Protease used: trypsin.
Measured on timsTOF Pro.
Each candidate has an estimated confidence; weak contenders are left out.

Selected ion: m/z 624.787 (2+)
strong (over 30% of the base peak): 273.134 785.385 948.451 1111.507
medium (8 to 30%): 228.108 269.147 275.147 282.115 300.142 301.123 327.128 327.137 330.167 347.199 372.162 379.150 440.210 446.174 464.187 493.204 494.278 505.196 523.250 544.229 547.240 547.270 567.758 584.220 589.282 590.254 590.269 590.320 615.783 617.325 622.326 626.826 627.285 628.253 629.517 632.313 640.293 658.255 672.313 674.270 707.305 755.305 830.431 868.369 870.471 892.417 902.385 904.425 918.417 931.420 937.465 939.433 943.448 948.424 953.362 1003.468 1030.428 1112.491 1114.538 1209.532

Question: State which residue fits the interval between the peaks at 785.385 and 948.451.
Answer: The residue matching the gap of 163.066 is tyrosine (Y), residue mass 163.063.

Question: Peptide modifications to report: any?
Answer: None.

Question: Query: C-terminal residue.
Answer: R (arginine).

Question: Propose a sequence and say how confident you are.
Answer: HYYYQFTAR - 99%

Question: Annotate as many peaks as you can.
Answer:
273.134,a(2)
301.123,b(2)
330.167,y(3)-NH3
347.199,y(3)
446.174,b(3)-H2O
464.187,b(3)
493.204,b(7)-H2O^2
615.783,parent-H2O^2
622.326,y(5)
755.305,b(5)
785.385,y(6)
902.385,b(6)
931.420,y(7)-NH3
948.451,y(7)
1111.507,y(8)

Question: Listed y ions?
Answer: y3, y5, y6, y7 and y8.